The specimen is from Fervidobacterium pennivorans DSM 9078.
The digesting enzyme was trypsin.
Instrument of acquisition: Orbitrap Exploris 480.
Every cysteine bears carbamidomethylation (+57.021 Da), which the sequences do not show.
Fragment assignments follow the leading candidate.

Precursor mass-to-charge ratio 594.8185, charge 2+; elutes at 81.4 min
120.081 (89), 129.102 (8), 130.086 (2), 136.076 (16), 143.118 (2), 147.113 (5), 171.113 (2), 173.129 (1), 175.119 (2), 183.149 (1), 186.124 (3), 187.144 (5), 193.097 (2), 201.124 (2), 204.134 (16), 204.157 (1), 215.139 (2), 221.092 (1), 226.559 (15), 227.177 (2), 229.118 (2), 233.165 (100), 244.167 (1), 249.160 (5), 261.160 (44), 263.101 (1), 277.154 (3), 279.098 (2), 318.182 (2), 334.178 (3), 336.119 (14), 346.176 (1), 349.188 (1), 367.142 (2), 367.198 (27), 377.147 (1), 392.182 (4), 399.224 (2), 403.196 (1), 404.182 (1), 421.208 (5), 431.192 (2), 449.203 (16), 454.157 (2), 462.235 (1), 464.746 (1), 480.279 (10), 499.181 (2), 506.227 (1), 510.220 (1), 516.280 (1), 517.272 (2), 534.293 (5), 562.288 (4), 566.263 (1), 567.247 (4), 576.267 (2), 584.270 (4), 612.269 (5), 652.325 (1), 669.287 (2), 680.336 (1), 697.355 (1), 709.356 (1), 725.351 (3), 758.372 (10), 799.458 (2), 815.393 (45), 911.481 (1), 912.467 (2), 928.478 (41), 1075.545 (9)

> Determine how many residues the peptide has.
It contains 10 residues.

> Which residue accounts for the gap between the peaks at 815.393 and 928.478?
The distance between the peaks is 113.085, which fits the residue mass of leucine or isoleucine (L/I), 113.084.

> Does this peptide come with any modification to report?
None to report.

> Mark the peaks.
120.081 imm(F), 129.102 y1-18, 130.086 y1-17, 136.076 imm(Y), 143.118 LG-28 internal, 147.113 y1, 171.113 LG internal, 186.124 y2-18, 193.097 GY-28 internal, 201.124 DL-28 internal, 204.134 y2, 221.092 GY internal, 229.118 DL internal, 233.165 a2, 249.160 LY-28 internal, 261.160 b2, 277.154 LY internal, 279.098 YD internal, 318.182 FLG internal, 334.178 LGY internal, 336.119 GYD internal, 349.188 y3-18, 367.198 y3, 392.182 YDL internal, 449.203 LGYD internal, 464.746 y8^2+, 480.279 y4, 709.356 b6, 758.372 y6, 815.393 y7, 928.478 y8, 1075.545 y9

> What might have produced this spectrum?
1) LFLGYDLYGK | 99%

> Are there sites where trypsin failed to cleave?
Zero.

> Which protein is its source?
Lactate dehydrogenase-like oxidoreductase (Ferpe_0663, H9UB98), residues 141 to 150.

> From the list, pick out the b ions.
b2 and b6.